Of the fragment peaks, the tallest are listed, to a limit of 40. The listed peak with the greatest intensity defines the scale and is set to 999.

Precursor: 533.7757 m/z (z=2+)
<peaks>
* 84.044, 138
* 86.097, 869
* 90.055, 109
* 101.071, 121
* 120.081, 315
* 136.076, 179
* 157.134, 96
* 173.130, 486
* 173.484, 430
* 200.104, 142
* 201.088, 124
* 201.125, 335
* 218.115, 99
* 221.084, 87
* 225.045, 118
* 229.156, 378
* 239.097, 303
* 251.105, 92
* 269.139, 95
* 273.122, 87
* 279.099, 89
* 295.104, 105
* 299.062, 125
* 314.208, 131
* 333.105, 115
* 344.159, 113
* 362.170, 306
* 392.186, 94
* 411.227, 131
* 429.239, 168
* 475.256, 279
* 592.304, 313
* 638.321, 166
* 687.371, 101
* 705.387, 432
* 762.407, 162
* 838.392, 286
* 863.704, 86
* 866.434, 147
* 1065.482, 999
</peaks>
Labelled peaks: 90.055 [y1], 218.115 [y2], 362.170 [y4], 475.256 [y5], 638.321 [y6], 866.434 [y8], 201.125 [b2], 314.208 [b3], 429.239 [b4], 592.304 [b5], 705.387 [b6], 762.407 [b7], 200.104 [y2-H2O], 201.088 [y2-NH3], 344.159 [y4-H2O], 411.227 [b4-H2O], 687.371 [b6-H2O], 173.130 [a2], 251.105 [int(DY-CO)], 273.122 [int(GSQ)], 279.099 [int(DY)], 392.186 [int(LDY)], 84.044 [Q-NH3 immonium], 86.097 [L/I immonium], 101.071 [Q immonium], 136.076 [Y immonium]
Putative peptide: SLLDYIGSQA
Probability: 99%
PTMs: none
Monoisotopic mass: 1065.5342 Da
Precursor error: +2.4 ppm
Share of listed intensity explained: 60%
Cleavages seen: 8 of 9
Organism: Homo sapiens
Residues the ladder does not order: S1-L2

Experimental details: Species of origin: Homo sapiens. Experimental condition: run type: fraction series; strain: SK-N-MC expressing HLA-A*02:01; material: cells; health: Ewing sarcoma; treatment: untreated; extract: HLA class I peptides (bb7.2 immunoprecipitation); fraction: 6. No protease step here; the peptides were measured undigested. Instrument for these spectra: Orbitrap Fusion.